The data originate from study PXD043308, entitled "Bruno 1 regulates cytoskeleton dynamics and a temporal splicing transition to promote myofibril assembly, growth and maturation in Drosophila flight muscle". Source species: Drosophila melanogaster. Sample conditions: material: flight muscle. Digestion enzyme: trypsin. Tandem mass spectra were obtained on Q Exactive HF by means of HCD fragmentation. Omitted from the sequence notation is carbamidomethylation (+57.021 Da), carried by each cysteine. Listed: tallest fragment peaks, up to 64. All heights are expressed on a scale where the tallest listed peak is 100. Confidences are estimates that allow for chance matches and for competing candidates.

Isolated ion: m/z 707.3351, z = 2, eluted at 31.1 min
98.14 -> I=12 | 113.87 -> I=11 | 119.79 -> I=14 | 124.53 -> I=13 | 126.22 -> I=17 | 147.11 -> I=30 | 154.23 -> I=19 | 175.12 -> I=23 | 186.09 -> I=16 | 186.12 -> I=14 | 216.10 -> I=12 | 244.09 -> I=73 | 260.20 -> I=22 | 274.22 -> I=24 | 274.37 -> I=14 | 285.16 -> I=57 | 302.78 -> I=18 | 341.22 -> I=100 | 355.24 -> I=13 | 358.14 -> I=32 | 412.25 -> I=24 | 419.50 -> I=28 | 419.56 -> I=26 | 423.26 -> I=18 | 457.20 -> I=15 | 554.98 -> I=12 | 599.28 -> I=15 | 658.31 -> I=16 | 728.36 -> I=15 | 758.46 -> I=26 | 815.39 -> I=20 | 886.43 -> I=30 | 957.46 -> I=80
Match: DQNVAASGGSDAPPK
Match probability: 99%
Calculated mass: 1412.6532 Da
Precursor error: +1.7 ppm
Explained intensity: 59%
Bonds covered: 9 of 14
Protein match: Protein purity of essence (poe, Q9VLT5)
Protein positions: 4202-4216
Precursor neutral mass: 1412.656 Da
Assignments: 147.11 y1; 216.10 a2; 244.09 b2; 285.16 internal NVA; 341.22 y3; 358.14 b3; 412.25 y4; 457.20 b4; 599.28 b6; 728.36 y8; 815.39 y9; 886.43 y10; 957.46 y11